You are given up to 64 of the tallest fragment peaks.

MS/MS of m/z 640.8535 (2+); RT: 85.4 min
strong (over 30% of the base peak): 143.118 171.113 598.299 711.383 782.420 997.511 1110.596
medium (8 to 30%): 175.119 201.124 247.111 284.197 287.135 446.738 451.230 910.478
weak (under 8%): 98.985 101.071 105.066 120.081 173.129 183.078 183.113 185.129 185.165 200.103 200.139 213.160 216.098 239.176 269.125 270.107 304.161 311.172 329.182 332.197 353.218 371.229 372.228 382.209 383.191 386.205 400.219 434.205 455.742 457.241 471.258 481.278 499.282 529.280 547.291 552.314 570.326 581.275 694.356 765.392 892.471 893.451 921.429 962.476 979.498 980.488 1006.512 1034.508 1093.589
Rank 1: AVISQALFFER
Certainty: near certain
PTMs: none
Explained intensity: 92%
Backbone bonds with an ion: 9 of 10
Stretches of unproven order: A1-V2
Matched peaks:
101.071	Imm-Q
120.081	Imm-F
143.118	a2
171.113	b2
173.129	IS-CO internal
175.119	y1
183.113	IS-H2O internal
185.129	AL internal
185.165	VI-CO internal
200.103	QA internal
201.124	IS internal
213.160	VI internal
216.098	SQ internal
284.197	b3
287.135	y2-NH3
304.161	y2
311.172	ISQ-H2O internal
329.182	ISQ internal
332.197	ALF internal
353.218	b4-H2O
371.229	b4
400.219	ISQA internal
434.205	y3-NH3
446.738	y7-H2O++
451.230	y3
455.742	y7++
481.278	b5-H2O
499.282	b5
547.291	y9-NH3++
552.314	b6-H2O
570.326	b6
581.275	y4-NH3
598.299	y4
694.356	y5-NH3
711.383	y5
765.392	y6-NH3
782.420	y6
892.471	y7-H2O
893.451	y7-NH3
910.478	y7
979.498	y8-H2O
980.488	y8-NH3
997.511	y8
1110.596	y9

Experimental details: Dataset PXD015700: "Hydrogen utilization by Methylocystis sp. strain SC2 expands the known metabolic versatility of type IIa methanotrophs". The sample was obtained from Methylocystis hydrogenophila. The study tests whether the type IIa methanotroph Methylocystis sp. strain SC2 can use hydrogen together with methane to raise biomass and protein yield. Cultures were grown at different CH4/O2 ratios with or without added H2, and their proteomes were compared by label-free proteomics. Sample details: strain: SC2; material: cells. Proteins were proteolysed with trypsin. Acquired on Q Exactive.